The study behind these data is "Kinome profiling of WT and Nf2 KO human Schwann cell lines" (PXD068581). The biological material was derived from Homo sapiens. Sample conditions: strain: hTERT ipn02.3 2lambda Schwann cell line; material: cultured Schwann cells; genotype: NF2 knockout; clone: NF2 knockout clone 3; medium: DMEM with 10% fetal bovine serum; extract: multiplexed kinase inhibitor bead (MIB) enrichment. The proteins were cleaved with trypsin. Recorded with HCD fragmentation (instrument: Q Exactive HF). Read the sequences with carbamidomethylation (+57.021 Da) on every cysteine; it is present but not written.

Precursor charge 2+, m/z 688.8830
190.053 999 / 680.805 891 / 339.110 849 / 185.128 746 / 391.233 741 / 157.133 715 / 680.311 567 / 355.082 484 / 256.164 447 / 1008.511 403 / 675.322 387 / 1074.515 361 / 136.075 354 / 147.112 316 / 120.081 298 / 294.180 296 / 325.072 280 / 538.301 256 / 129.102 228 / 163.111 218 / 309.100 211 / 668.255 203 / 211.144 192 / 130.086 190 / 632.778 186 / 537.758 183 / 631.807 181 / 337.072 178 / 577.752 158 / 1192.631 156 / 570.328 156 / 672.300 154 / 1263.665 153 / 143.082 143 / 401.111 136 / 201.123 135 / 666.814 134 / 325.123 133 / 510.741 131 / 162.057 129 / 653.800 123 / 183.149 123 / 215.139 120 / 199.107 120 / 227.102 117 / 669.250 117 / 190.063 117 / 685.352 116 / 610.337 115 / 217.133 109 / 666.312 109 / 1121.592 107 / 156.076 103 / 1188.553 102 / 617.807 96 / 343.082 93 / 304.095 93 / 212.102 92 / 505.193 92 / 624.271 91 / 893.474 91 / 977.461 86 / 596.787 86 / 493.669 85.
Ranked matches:
1) IAAIDNGLAFPFK 0.99
Chemical formula: C66H101N15O17 | Monoisotopic mass: 1375.7500 Da | Precursor mass error: +1.1 ppm | Explained intensity: 32% | Residues whose order the peaks leave open: D5-A9
What each peak is:
190.053 999 unknown / 680.805 891 unknown / 339.110 849 unknown / 185.128 746 b2 / 391.233 741 y3 / 157.133 715 a2 / 680.311 567 unknown / 355.082 484 unknown / 256.164 447 b3 / 1008.511 403 y9 / 675.322 387 unknown / 1074.515 361 unknown / 136.075 354 unknown / 147.112 316 y1 / 120.081 298 imm F / 294.180 296 y2 / 325.072 280 unknown / 538.301 256 y4 / 129.102 228 y1-H2O / 163.111 218 unknown / 309.100 211 unknown / 668.255 203 unknown / 211.144 192 unknown / 130.086 190 y1-NH3 / 632.778 186 unknown / 537.758 183 unknown / 631.807 181 unknown / 337.072 178 unknown / 577.752 158 unknown / 1192.631 156 y11 / 570.328 156 unknown / 672.300 154 unknown / 1263.665 153 y12 / 143.082 143 unknown / 401.111 136 unknown / 201.123 135 unknown / 666.814 134 unknown / 325.123 133 unknown / 510.741 131 unknown / 162.057 129 unknown / 653.800 123 unknown / 183.149 123 unknown / 215.139 120 unknown / 199.107 120 unknown / 227.102 117 unknown / 669.250 117 unknown / 190.063 117 unknown / 685.352 116 unknown / 610.337 115 unknown / 217.133 109 unknown / 666.312 109 unknown / 1121.592 107 y10 / 156.076 103 unknown / 1188.553 102 unknown / 617.807 96 unknown / 343.082 93 unknown / 304.095 93 unknown / 212.102 92 unknown / 505.193 92 unknown / 624.271 91 unknown / 893.474 91 unknown / 977.461 86 unknown / 596.787 86 unknown / 493.669 85 unknown.